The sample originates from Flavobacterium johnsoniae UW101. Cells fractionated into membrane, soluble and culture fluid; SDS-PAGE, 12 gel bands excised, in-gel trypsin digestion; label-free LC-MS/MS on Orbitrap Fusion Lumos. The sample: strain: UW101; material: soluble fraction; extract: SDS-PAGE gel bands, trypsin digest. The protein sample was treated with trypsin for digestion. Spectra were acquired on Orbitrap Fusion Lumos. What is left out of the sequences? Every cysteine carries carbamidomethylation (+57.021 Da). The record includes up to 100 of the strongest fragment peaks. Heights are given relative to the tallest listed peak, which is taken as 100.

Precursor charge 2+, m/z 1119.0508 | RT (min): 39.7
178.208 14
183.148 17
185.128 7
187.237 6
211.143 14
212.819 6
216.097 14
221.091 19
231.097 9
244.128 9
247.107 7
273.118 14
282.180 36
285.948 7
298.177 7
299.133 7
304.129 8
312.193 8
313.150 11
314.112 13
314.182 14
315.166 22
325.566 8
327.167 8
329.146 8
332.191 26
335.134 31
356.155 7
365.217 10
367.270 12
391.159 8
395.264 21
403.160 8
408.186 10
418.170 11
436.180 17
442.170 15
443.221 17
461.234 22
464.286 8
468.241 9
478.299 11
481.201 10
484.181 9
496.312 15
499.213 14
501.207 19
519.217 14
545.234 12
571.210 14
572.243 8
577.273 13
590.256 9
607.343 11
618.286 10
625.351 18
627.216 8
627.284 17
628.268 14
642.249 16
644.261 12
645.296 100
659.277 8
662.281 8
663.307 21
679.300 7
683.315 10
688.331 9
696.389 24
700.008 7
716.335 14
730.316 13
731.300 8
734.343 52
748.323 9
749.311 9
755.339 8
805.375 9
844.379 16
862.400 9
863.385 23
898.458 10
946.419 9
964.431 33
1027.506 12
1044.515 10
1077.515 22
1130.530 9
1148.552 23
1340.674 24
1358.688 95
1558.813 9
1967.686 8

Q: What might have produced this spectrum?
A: YGNTTAASIPIALTEAW(+15.99)EQGK
Conf.: 0.90

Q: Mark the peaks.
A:
332.191 → y3
461.234 → y4
663.307 → y5
734.343 → y6
863.385 → y7
964.431 → y8
1077.515 → y9
1148.552 → y10
1358.688 → y12
1558.813 → y14
221.091 → b2
335.134 → b3
436.180 → b4
679.300 → b7
314.182 → y3-H2O
315.166 → y3-NH3
443.221 → y4-H2O
645.296 → y5-H2O
716.335 → y6-H2O
946.419 → y8-H2O
1340.674 → y12-H2O
418.170 → b4-H2O
519.217 → b5-H2O
590.256 → b6-H2O
662.281 → b7-NH3
748.323 → b8-H2O
749.311 → b8-NH3
408.186 → a4
183.148 → internal-IP-CO
185.128 → internal-IA
211.143 → internal-IP
216.097 → internal-NT
231.097 → internal-TE
244.128 → internal-TAA
273.118 → internal-GNT
282.180 → internal-PIA
298.177 → internal-SIP
395.264 → internal-IPIA
403.160 → internal-EAW(+15.99)
496.312 → internal-PIALT
625.351 → internal-PIALTE

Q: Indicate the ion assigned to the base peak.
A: m/z 645.296 = y5-H2O; the last 5 residues (WEQGK), charge 1+ after loss of water.

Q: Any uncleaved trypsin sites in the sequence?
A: Zero.

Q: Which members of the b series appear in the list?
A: b2, b3, b4 and b7.